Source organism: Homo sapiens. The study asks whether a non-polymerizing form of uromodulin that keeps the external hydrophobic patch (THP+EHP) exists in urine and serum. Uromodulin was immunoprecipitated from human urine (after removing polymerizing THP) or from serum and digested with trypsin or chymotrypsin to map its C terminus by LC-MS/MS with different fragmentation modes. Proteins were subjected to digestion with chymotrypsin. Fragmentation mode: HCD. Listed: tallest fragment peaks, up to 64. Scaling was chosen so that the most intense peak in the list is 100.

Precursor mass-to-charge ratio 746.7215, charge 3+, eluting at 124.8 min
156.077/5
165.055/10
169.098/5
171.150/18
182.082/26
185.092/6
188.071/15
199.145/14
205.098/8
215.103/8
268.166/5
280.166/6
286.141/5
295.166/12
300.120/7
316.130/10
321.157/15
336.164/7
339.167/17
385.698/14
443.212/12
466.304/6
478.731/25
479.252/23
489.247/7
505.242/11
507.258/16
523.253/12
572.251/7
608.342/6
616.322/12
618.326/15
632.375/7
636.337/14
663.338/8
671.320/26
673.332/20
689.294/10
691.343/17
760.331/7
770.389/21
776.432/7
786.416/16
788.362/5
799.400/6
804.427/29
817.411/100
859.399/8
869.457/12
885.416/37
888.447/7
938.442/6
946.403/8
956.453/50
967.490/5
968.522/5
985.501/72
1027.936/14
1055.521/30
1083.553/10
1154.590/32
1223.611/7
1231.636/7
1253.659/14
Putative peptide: VVPVAGSC[+57.0215]VVDAVPAPGPSPSLY, probability 0.99
PTMs: carbamidomethylation on C8
Elemental formula: C101H160N24O31S
Calculated monoisotopic mass: 2237.1402 Da
Cleavages seen: 14 of 22
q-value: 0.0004
From protein: Ephrin type-B receptor 4 (EPHB4, P54760)
Protein positions: 216-238
Taxon: Homo sapiens
Measured neutral mass: 2237.143 Da
Residues the ladder does not order: P3-A5, G6-C8, P16-G17, P18-S19, P20-S21
Assigned peaks: y1 at 182.082, y2 at 295.166, y4 at 479.252, y6 at 663.338, y8 at 817.411, y9 at 888.447, y10 at 985.501, b2 at 199.145, b5 at 466.304, b8 at 770.389, b9 at 869.457, b10 at 968.522, b11 at 1083.553, b12 at 1154.590, b13 at 1253.659, y8-H2O at 799.400, y10-H2O at 967.490, a2 at 171.150, int(PVA) at 268.166, int(VDA) at 286.141, int(PGPS) at 339.167, int(PAPGPS) at 507.258, int(PGPSPS) at 523.253, int(PVAGSC[+57.0215]) at 572.251